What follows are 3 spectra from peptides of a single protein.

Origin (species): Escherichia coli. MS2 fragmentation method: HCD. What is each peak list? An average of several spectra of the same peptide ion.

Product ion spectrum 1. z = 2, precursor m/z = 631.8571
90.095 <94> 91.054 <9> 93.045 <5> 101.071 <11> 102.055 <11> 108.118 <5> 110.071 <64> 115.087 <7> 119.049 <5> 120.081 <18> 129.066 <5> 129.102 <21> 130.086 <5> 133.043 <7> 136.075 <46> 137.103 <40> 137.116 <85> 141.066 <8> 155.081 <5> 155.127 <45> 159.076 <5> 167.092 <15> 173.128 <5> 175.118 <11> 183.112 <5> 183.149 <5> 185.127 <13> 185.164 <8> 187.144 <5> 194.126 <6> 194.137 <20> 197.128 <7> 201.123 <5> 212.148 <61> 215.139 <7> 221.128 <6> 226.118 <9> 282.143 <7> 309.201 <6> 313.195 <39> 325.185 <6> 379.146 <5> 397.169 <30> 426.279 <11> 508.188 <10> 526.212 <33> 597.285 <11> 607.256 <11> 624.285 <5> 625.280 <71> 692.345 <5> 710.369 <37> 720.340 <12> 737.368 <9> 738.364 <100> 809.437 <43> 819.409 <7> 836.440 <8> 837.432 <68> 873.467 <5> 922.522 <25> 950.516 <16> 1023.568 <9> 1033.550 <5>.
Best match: R(+10.01)DDEVIVLTGK(+8.01) (firm, 99%)
What each peak is: 102.055 Imm-E, 137.116 y1-H2O, 141.066 internal TG-H2O, 155.127 y1, 159.076 internal TG, 187.144 internal LT-CO, 194.137 y2-H2O, 197.128 internal LT-H2O, 212.148 y2, 215.139 internal LT, 282.143 b2, 313.195 y3, 397.169 b3, 426.279 y4, 526.212 b4, 597.285 a5, 625.280 b5, 710.369 a6, 738.364 b6, 809.437 a7, 837.432 b7, 922.522 a8, 950.516 b8, 1033.550 b9-H2O

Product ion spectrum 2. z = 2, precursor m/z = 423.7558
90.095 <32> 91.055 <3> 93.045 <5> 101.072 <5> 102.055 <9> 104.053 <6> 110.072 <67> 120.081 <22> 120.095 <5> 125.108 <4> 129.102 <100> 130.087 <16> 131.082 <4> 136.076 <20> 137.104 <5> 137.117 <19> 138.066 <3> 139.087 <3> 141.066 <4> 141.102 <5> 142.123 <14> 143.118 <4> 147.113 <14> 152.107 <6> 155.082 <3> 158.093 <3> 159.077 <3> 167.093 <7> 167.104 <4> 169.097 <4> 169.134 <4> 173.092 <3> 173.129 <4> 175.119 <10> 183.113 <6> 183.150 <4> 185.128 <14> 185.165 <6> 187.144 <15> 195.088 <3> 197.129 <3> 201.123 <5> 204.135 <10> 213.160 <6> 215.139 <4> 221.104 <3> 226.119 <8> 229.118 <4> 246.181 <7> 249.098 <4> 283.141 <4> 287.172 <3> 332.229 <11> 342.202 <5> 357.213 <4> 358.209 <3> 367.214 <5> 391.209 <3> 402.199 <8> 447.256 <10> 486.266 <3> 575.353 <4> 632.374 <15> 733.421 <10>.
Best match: LTGKDKGK (firm, 99%)
What each peak is: 129.102 y1-H2O, 130.087 y1-NH3, 147.113 y1, 187.144 a2, 197.129 b2-H2O, 204.135 y2, 215.139 b2, 287.172 internal TGK, 332.229 y3, 358.209 y7-H2O++, 367.214 y7++, 402.199 internal TGKD, 447.256 y4, 575.353 y5, 632.374 y6, 733.421 y7

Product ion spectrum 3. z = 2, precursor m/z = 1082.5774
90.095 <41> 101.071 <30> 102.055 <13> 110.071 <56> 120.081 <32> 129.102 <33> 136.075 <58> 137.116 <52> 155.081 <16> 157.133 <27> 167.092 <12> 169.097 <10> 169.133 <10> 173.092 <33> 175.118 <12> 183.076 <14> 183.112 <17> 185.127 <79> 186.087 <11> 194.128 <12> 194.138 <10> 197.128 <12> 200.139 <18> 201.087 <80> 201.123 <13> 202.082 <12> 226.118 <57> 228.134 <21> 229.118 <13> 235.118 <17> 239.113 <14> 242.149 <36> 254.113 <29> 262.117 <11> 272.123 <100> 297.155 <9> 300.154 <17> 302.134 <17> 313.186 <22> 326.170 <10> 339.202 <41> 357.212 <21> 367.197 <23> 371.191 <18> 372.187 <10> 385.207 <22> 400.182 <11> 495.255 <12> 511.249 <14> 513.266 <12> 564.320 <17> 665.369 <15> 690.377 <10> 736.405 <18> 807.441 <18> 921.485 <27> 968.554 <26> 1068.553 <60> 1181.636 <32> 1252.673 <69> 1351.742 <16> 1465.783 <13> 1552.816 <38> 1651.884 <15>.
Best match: EAAIQVSNVAIFNAATGK(+8.01)ADR(+10.01) (firm, 99%)
What each peak is: 101.071 Imm-Q, 102.055 a1, 120.081 Imm-F, 173.092 a2, 183.076 b2-H2O, 185.127 y1, 186.087 internal NA, 194.138 internal GK(+8.01), 200.139 internal QV-CO, 201.087 b2, 202.082 internal SN, 228.134 internal QV, 242.149 internal IQ, 254.113 b3-H2O, 262.117 internal FN, 272.123 b3, 300.154 y2, 313.186 internal AIQ, 357.212 a4, 367.197 b4-H2O, 371.191 y3, 372.187 internal SNVA, 385.207 b4, 495.255 b5-H2O, 513.266 b5, 564.320 y5, 665.369 y6, 736.405 y7, 807.441 y8, 921.485 y9, 1068.553 y10, 1181.636 y11, 1252.673 y12, 1351.742 y13, 1465.783 y14, 1552.816 y15, 1651.884 y16

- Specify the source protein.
  Large ribosomal subunit protein uL24 (rplX, P60624).

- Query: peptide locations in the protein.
  RDDEVIVLTGK (7-17), LTGKDKGK (14-21), EAAIQVSNVAIFNAATGKADR (62-82).

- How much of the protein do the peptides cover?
  35%, that is 36 of 104 residues.